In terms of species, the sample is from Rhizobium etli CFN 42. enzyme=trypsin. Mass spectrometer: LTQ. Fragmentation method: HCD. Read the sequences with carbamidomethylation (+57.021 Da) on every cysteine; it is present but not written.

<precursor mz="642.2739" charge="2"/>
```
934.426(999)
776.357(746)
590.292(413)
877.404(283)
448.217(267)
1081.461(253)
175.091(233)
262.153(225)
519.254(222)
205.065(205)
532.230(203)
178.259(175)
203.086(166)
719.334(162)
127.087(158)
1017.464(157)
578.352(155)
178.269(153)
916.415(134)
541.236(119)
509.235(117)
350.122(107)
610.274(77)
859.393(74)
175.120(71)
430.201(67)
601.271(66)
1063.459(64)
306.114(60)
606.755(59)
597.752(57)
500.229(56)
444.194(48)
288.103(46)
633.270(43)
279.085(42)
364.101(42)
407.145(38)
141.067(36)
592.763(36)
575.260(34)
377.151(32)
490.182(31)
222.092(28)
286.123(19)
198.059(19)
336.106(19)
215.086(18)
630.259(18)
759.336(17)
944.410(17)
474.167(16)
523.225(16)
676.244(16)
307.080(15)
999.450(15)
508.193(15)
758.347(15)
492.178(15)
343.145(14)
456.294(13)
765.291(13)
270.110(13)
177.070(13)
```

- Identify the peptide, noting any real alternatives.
  AMM[Oxidation]GTGEAAGESR
Confidence: confident
Alternatives: nothing close

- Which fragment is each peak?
  175.120 y1 | 262.153 y2 | 448.217 y4 | 519.254 y5 | 590.292 y6 | 719.334 y7 | 776.357 y8 | 877.404 y9 | 934.426 y10 | 1081.461 y11 | 541.236 y11(2+) | 606.755 y12(2+) | 203.086 b2 | 350.122 b3 | 407.145 b4 | 508.193 b5 | 765.291 b8 | 758.347 y8-H2O | 759.336 y8-NH3 | 859.393 y9-H2O | 916.415 y10-H2O | 1017.464 y11-CH4SO | 1063.459 y11-H2O | 509.235 y11-CH4SO(2+) | 532.230 y11-H2O(2+) | 597.752 y12-H2O(2+) | 286.123 b3-CH4SO | 343.145 b4-CH4SO | 444.194 b5-CH4SO | 490.182 b5-H2O | 630.259 b7-CH4SO | 676.244 b7-H2O | 175.091 a2 | 610.274 prec-CH4SO(2+) | 633.270 prec-H2O(2+) | 177.070 int M[Oxidation]G-CO | 205.065 int M[Oxidation]G | 279.085 int MM[Oxidation] | 288.103 int M[Oxidation]GT-H2O | 306.114 int M[Oxidation]GT | 336.106 int MM[Oxidation]G

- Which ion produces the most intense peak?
  m/z 934.426 represents y10, namely the last 10 residues (GTGEAAGESR), charge 1+.

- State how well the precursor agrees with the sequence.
  The theoretical value, m/z 642.2714, yields a relative error of +3.9 ppm.